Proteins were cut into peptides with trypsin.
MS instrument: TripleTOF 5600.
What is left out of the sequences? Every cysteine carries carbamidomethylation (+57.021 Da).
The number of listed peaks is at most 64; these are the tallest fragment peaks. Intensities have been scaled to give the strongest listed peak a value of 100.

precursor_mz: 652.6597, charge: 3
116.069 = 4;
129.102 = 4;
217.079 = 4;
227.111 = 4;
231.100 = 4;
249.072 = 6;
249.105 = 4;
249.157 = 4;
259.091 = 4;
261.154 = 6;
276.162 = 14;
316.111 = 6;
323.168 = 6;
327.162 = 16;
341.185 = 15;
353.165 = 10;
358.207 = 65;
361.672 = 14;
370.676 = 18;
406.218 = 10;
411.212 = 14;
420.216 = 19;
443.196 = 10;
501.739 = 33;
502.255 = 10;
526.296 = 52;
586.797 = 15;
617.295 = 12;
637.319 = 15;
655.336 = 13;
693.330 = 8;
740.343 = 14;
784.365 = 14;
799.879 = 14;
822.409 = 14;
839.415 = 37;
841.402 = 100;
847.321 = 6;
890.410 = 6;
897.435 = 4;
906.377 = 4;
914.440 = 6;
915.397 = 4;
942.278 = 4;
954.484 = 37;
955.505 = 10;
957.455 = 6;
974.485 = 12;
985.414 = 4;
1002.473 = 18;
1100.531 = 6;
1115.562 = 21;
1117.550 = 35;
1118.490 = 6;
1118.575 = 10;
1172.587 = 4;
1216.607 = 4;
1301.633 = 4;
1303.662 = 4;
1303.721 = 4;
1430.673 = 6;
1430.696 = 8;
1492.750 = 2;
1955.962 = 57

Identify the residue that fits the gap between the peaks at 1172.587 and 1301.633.
For a gap of 129.046, the match is glutamate (E), with residue mass 129.043.

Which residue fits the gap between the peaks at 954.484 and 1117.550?
Observed difference: 163.066. Matching residue: tyrosine (Y). Residue mass: 163.063.

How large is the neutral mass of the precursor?
1954.957 Da. Working: subtract the proton mass 1.00728 from the m/z, then multiply by 3.

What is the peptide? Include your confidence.
KCVHQSVYLGEEPAPNK
P(correct): 99%
Other contenders: n/a

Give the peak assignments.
{"y(1)-H2O": 129.10, "internal EE": 259.09, "y(2)": 261.15, "internal GEE": 316.11, "b(5)^2+": 327.16, "y(3)-NH3": 341.19, "y(3)": 358.21, "b(6)-H2O^2+": 361.67, "b(6)^2+": 370.68, "b(7)-H2O^2+": 411.21, "b(7)^2+": 420.22, "b(8)^2+": 501.74, "y(5)": 526.30, "b(10)^2+": 586.80, "y(6)-H2O": 637.32, "y(6)": 655.34, "b(6)": 740.34, "b(14)^2+": 799.88, "b(7)": 839.42, "y(8)": 841.40, "y(16)^2+": 914.44, "y(9)": 954.48, "a(8)": 974.49, "b(8)": 1002.47, "y(10)-NH3": 1100.53, "b(9)": 1115.56, "y(10)": 1117.55, "b(10)": 1172.59, "y(11)": 1216.61, "b(11)": 1301.63, "y(12)": 1303.66, "b(12)": 1430.67, "prec": 1955.96}